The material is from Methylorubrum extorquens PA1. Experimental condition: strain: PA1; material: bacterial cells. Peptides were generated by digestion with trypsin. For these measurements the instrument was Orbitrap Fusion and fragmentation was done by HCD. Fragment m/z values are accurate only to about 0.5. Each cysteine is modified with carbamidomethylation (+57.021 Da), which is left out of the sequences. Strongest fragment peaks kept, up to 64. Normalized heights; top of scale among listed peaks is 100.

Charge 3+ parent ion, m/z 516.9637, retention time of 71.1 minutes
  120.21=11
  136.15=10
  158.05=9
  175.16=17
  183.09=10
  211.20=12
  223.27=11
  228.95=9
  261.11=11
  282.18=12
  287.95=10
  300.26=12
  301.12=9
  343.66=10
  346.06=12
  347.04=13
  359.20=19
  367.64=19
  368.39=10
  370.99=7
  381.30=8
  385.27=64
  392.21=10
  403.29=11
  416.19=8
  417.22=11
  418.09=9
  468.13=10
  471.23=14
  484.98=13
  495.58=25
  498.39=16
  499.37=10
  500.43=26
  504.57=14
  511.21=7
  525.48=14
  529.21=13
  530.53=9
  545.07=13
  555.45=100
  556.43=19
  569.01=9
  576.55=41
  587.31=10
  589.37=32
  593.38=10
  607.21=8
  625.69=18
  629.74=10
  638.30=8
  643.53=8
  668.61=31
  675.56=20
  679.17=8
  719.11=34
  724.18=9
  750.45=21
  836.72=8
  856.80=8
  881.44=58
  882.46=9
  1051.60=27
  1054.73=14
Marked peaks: [(175.16, "y1"), (385.27, "y3"), (498.39, "y4"), (511.21, "precursor-H2O^3+"), (555.45, "y5"), (556.43, "y5 M+1"), (668.61, "y6"), (679.17, "b13-H2O^2+"), (750.45, "b7"), (881.44, "b8"), (882.46, "b8 M+1"), (1051.60, "b10"), (1054.73, "y10")]
Leading candidate: MLLHPTGMIGLPLR
Probability correct: 99%
Monoisotopic mass: 1547.8680 Da
Intensity explained: 37%